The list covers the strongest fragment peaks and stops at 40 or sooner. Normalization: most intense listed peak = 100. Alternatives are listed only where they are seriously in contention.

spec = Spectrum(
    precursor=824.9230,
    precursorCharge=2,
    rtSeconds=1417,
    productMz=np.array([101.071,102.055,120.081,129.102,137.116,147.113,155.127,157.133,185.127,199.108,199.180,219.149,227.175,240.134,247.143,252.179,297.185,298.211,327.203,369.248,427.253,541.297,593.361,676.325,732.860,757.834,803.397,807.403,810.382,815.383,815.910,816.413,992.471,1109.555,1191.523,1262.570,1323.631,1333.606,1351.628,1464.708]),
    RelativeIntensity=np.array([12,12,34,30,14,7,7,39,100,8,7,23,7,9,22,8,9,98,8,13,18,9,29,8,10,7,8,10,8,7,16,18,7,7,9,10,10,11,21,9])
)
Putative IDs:
1) ALLAANEEEDR(+10.01)EIR(+10.01) (prob. 99%)
Elemental formula: C55[13C]12H113N13[15N]8O26
Monoisotopic mass: 1647.8331 Da
Mass error: -1.0 ppm
Intensity explained: 61%
Marked peaks: y3 = 427.253, y4 = 593.361, b2 = 185.127, b3 = 298.211, b4 = 369.248, b12 = 1351.628, b12^2 = 676.325, b13 = 1464.708, b13^2 = 732.860, y10-H2O = 1262.570, a2 = 157.133, a12 = 1323.631, parent-H2O^2 = 815.910, parent-NH3^2 = 816.413, int. LL-CO = 199.180, int. LL = 227.175, imm(E) = 102.055

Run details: The biological material was derived from Homo sapiens. The sample: strain: HEK293T; material: nuclear extract pull-down; extract: mononucleosome pull-down, in-gel digest; bait: H2AK119ub1 mononucleosome and unmodified H2A mononucleosome mixed. Digested with trypsin. Fragmentation was carried out by HCD, with Q Exactive as the instrument.